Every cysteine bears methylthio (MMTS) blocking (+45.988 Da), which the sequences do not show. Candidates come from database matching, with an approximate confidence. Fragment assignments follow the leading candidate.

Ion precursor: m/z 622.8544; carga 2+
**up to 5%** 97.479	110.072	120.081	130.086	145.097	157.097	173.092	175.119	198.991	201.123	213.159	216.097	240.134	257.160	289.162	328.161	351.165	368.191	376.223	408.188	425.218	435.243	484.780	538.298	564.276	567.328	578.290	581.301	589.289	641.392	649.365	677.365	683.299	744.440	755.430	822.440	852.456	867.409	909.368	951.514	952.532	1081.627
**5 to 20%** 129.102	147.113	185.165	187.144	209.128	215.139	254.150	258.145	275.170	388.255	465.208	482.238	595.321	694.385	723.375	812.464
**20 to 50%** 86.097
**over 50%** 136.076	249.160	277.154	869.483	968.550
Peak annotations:
147.113,y1+ +K
812.464,y6+
869.483,y7+ +G
435.243,y7++
968.550,y8+ +V
484.780,y8++
1081.627,y9+ +L
277.154,b2+ +YL
376.223,b3+ +V
951.514,b8+
129.102,y1-H2O+
130.086,y1-NH3+
852.456,y7-NH3+
249.160,a2+
157.097,int VG
185.165,int LV-CO
201.123,int SI
213.159,int LV
86.097,Imm-L/I
120.081,Imm-F
136.076,Imm-Y
Proposed peptide: YLVGW(kyn)SIKFK
Match probability: 85%
Modifications: oxidation to kynurenine on W5
Formula: C62H93N13O14
Calculated monoisotopic mass: 1243.6965 Da
Precursor mass error: -1.8 ppm
Intensity explained: 73%
Backbone bonds with an ion: 6 of 9
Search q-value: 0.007
Organism: Saccharomyces cerevisiae
Neutral mass: 1243.694 Da
Order taken from the database: W5-K8

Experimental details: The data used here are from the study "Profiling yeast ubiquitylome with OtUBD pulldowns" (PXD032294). Sample species: Saccharomyces cerevisiae. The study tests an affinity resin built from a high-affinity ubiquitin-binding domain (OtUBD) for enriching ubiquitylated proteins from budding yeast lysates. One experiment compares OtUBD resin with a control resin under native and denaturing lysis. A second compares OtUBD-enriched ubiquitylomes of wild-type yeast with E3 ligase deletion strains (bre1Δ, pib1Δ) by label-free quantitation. The sample: material: whole cell lysate, affinity pulldown eluate; medium: YPD; time: mid-exponential phase. The protease used was trypsin. Run on Q Exactive.